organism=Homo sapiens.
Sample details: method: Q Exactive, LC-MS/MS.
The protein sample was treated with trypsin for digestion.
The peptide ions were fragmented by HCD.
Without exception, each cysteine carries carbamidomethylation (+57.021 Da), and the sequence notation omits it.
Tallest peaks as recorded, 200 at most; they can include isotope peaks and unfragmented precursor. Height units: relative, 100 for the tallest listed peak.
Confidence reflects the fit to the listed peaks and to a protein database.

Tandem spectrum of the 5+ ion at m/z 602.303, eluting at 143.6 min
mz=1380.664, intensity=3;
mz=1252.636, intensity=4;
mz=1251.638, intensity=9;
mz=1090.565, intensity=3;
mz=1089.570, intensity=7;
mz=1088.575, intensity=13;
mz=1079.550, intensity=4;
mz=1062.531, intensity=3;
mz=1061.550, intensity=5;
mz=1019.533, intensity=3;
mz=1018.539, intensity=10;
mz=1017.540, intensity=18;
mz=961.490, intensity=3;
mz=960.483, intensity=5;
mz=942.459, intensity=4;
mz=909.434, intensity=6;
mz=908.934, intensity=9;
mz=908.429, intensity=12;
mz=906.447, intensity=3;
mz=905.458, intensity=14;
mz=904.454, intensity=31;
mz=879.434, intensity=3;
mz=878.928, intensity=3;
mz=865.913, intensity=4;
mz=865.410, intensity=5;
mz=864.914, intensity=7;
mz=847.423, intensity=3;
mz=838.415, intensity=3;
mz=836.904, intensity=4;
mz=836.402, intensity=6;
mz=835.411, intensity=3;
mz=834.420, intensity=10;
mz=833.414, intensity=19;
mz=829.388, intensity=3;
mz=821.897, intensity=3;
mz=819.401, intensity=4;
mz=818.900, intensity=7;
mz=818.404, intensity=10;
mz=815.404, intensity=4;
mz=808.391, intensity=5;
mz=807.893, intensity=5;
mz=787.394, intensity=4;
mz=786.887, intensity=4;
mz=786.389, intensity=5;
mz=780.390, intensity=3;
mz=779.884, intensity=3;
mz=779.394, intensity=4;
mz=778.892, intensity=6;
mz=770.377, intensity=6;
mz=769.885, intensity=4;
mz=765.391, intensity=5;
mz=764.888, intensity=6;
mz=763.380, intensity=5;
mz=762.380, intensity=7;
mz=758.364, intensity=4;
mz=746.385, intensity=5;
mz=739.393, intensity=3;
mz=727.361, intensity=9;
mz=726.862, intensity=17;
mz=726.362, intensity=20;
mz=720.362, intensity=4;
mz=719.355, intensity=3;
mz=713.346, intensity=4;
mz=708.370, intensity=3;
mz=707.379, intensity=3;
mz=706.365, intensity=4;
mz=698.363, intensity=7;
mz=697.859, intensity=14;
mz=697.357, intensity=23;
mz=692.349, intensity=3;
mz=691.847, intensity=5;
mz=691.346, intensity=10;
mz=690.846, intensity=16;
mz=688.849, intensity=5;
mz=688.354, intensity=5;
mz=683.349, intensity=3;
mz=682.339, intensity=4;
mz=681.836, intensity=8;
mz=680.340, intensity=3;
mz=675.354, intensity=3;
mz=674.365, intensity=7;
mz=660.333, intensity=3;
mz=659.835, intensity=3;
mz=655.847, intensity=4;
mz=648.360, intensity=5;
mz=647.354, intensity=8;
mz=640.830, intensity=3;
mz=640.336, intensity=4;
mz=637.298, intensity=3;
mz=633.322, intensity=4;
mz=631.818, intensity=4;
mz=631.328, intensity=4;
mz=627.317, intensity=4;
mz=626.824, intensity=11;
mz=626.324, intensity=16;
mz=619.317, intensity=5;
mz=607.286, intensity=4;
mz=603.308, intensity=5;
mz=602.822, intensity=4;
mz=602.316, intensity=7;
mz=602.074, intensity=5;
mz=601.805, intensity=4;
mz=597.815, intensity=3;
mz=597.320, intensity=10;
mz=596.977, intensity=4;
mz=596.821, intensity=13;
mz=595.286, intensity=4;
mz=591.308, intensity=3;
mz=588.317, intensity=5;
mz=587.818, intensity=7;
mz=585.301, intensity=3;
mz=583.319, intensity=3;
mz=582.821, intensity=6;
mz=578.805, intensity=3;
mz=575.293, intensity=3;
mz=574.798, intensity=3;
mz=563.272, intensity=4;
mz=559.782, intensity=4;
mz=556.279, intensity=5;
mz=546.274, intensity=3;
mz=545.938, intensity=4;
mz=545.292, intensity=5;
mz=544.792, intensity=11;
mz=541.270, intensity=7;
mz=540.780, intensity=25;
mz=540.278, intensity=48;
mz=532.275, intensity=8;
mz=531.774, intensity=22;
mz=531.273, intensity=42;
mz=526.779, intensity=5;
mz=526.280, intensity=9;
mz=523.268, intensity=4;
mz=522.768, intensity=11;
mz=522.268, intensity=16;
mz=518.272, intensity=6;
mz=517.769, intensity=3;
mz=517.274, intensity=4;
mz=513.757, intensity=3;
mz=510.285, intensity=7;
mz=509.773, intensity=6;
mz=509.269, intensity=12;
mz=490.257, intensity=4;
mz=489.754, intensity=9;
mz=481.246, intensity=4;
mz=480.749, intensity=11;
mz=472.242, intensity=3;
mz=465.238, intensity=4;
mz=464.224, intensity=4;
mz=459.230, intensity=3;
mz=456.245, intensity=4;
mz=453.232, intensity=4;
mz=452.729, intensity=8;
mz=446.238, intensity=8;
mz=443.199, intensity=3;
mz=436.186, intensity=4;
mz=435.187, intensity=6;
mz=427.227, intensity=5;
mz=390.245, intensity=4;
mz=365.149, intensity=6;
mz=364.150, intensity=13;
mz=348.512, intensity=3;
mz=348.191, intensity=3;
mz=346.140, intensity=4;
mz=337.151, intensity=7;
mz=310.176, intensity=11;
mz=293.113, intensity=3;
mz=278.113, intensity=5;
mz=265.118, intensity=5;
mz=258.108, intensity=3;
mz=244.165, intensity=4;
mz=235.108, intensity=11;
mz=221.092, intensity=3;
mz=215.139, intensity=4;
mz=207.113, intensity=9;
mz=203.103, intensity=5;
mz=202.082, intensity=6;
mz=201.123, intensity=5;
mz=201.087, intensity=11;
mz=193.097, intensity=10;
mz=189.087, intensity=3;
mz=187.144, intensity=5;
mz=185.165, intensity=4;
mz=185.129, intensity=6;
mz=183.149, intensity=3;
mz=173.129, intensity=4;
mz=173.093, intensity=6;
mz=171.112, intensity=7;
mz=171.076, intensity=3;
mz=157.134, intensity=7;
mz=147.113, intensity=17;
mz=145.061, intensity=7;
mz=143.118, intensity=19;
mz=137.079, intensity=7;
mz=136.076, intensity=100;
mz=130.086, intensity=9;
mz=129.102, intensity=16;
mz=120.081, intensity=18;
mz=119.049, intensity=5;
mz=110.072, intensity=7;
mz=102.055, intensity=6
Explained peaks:
147.113 → y1
310.176 → y2
510.285 → y4
647.354 → y5
762.380 → y6
833.414 → y7
904.454 → y8
452.729 → y8 2+
1017.540 → y9
509.269 → y9 2+
1088.575 → y10
544.792 → y10 2+
1251.638 → y11
626.324 → y11 2+
1380.664 → y12
690.846 → y12 2+
726.362 → y13 2+
807.893 → y14 2+
836.402 → y15 2+
864.914 → y16 2+
908.429 → y17 2+
446.238 → b8 2+
489.754 → b9 2+
1079.550 → b10
540.278 → b10 2+
596.821 → b11 2+
640.336 → b12 2+
427.227 → b12 3+
697.357 → b14 2+
465.238 → b14 3+
778.892 → b15 2+
878.928 → b17 2+
129.102 → y1-H2O
130.086 → y1-NH3
815.404 → y7-H2O
681.836 → y12-H2O 2+
480.749 → b9-H2O 2+
1061.550 → b10-H2O
1062.531 → b10-NH3
531.273 → b10-H2O 2+
587.818 → b11-H2O 2+
631.328 → b12-H2O 2+
631.818 → b12-NH3 2+
659.835 → b13-H2O 2+
688.354 → b14-H2O 2+
769.885 → b15-H2O 2+
770.377 → b15-NH3 2+
145.061 → int SG
157.134 → int AL-CO
171.076 → int TS-H2O
173.093 → int AE-CO
173.129 → int IS-CO
185.129 → int AL
187.144 → int TI-CO
189.087 → int TS
193.097 → int GY-CO
201.087 → int AE
201.123 → int IS
202.082 → int SGG
207.113 → int YA-CO
215.139 → int TI
221.092 → int GY
235.108 → int YA
258.108 → int AAD
265.118 → int EY-CO
278.113 → int GGY
293.113 → int EY
346.140 → int YAE-H2O
348.191 → int VFT
364.150 → int YAE
365.149 → int SGGY
435.187 → int AEYA
518.272 → int DRVF
102.055 → Imm-E
110.072 → Imm-H
120.081 → Imm-F
136.076 → Imm-Y
137.079 → Imm-Y M+1
453.232 → y8 2+ M+1
490.257 → b9 2+ M+1
509.773 → y9 2+ M+1
531.774 → b10-H2O 2+ M+1
532.275 → b10-H2O 2+ M+2
540.780 → b10 2+ M+1
545.292 → y10 2+ M+1
588.317 → b11-H2O 2+ M+1
597.320 → b11 2+ M+1
626.824 → y11 2+ M+1
648.360 → y5 M+1
660.333 → b13-H2O 2+ M+1
682.339 → y12-H2O 2+ M+1
688.849 → b14-H2O 2+ M+1
691.346 → y12 2+ M+1
691.847 → y12 2+ M+2
692.349 → y12 2+ M+3
697.859 → b14 2+ M+1
698.363 → b14 2+ M+2
726.862 → y13 2+ M+1
727.361 → y13 2+ M+2
763.380 → y6 M+1
779.394 → b15 2+ M+1
808.391 → y14 2+ M+1
834.420 → y7 M+1
836.904 → y15 2+ M+1
865.410 → y16 2+ M+1
865.913 → y16 2+ M+2
879.434 → b17 2+ M+1
905.458 → y8 M+1
908.934 → y17 2+ M+1
909.434 → y17 2+ M+2
1018.539 → y9 M+1
1019.533 → y9 M+2
1089.570 → y10 M+1
1090.565 → y10 M+2
1252.636 → y11 M+1
Match: KGDRVFTSSTISGGYAEYALAADHTVYK
Confidence: 0.99
Modified residues: none
Chemical formula: C134H203N35O44
Monoisotopic mass: 3006.4723 Da
Share of listed intensity explained: 74%
Backbone bonds with an ion: 19 of 27
From protein: Quinone oxidoreductase (CRYZ, Q08257)
Residues: 89-116
Protein's organism: Homo sapiens
Residues the ladder does not order: K1-S8, T25-V26